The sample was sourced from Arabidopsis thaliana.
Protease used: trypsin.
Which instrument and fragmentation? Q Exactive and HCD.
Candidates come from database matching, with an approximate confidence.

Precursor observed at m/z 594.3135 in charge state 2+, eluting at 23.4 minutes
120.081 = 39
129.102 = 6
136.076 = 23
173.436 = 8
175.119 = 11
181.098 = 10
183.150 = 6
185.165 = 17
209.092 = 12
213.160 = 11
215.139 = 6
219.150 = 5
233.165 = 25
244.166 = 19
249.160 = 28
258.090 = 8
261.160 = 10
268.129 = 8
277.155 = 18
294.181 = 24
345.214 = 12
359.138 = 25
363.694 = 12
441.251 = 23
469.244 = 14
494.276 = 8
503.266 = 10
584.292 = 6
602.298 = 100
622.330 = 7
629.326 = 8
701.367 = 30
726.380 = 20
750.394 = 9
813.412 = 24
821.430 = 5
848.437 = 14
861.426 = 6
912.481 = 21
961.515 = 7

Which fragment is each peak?
* 244.166 = y2+
* 345.214 = y3+
* 602.298 = y5+
* 701.367 = y6+
* 848.437 = y7+
* 961.515 = y8+
* 129.102 = y1-H2O+
* 584.292 = y5-H2O+
* 209.092 = b2-H2O+
* 469.244 = b4-H2O+
* 359.138 = int PC[+57.0215]T
* 120.081 = imm(F)

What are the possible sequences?
EPLFVPC[+57.0215]TPK
Match confidence: 99%
Further peaks fit a co-eluting peptide: YLVSPPEIDR, 2+, precursor 594.82. Ions: y1+ 175.119, b2+ 277.155, y5+ 629.326, y6+ 726.380, y7+ 813.412, y8+ 912.481